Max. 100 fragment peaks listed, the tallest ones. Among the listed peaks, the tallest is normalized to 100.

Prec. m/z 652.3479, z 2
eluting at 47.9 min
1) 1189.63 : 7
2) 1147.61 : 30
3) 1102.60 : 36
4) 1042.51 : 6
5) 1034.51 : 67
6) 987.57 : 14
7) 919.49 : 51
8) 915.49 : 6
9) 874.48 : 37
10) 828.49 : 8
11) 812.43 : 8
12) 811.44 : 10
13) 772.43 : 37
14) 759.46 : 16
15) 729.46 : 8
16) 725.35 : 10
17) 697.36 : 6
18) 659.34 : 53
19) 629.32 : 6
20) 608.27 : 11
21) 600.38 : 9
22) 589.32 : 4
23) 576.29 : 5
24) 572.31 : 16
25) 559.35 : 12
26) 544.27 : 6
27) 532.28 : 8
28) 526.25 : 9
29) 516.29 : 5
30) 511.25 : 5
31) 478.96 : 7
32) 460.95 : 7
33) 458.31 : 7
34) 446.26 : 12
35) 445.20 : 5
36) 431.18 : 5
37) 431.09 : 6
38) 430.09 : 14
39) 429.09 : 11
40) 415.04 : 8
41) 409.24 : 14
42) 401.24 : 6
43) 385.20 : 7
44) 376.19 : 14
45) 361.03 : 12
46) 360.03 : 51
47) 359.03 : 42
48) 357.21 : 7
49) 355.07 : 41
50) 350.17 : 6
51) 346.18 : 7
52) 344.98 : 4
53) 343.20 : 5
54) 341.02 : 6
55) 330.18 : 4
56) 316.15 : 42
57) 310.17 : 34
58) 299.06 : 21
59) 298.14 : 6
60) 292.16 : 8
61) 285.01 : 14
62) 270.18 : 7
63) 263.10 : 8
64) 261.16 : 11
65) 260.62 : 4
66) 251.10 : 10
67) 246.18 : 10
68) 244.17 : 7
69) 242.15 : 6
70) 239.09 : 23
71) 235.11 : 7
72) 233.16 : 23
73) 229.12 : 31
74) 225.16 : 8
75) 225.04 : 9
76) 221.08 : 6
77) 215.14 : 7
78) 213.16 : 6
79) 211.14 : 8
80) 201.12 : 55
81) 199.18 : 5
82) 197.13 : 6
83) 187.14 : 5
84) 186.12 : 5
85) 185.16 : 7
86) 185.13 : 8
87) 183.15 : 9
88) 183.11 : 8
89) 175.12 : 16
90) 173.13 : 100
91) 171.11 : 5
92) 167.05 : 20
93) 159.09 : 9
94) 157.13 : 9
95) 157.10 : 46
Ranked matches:
#1 GVLDFISYVYK | 0.99
Mods: none
Error: -3.6 ppm
Backbone bonds with an ion: 8 of 10
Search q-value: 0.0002
Neutral mass: 1302.681 Da
Fragment annotation: 157.10 [b2], 270.18 [b3], 292.16 [y2-H2O], 310.17 [y2], 357.21 [a4], 376.19 [int LDF], 385.20 [b4], 409.24 [y3], 511.25 [int FISY], 532.28 [b5], 572.31 [y4], 659.34 [y5], 772.43 [y6], 919.49 [y7], 1034.51 [y8], 1147.61 [y9]
Probable second peptide in the scan: SLDLDSIIAEVK (2+, m/z 651.86): 201.12 [b2], 246.18 [y2], 316.15 [b3], 446.26 [y4], 559.35 [y5], 759.46 [y7], 987.57 [y9], 1102.60 [y10]

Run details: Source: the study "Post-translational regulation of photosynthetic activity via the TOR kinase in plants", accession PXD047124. This one is from Nicotiana benthamiana. Experimental condition: material: leaf; treatment: biotin labelling; time: 30 min; extract: streptavidin enrichment of biotinylated proteins. Digestion: trypsin. Instrument: Q Exactive; fragmentation: HCD.